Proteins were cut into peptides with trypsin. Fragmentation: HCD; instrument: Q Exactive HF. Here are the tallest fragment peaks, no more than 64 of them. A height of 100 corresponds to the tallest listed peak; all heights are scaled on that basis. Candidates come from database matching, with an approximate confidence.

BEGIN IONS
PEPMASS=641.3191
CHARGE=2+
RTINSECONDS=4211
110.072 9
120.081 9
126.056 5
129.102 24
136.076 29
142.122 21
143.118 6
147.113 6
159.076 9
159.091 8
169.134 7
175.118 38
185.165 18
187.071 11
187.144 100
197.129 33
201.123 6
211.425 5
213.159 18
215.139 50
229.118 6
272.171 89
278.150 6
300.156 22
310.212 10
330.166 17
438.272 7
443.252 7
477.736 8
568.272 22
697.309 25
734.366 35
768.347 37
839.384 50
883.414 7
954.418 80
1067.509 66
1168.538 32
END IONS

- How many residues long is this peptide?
  A total of 11 residues.

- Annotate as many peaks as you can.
  136.08: Imm-Y | 159.08: int. DA-28 | 175.12: y1 | 187.07: int. DA | 187.14: a2 | 197.13: b2-18 | 201.12: int. LD-28 | 215.14: b2 | 229.12: int. LD | 300.16: int. LDA | 310.21: b3-18 | 330.17: int. TLD | 443.25: b4 | 568.27: y4 | 697.31: y5 | 768.35: y6 | 839.38: y7 | 954.42: y8 | 1067.51: y9 | 1168.54: y10

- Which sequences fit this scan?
  ITLDAAETYER - 0.99

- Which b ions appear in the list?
  b2 and b4.

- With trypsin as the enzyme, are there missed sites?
  No missed sites.

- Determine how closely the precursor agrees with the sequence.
  The error is -0.9 ppm relative to the theoretical m/z of 641.3197.

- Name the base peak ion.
  The m/z 187.144 peak is a2, meaning the first 2 residues (IT), charge 1+, minus CO.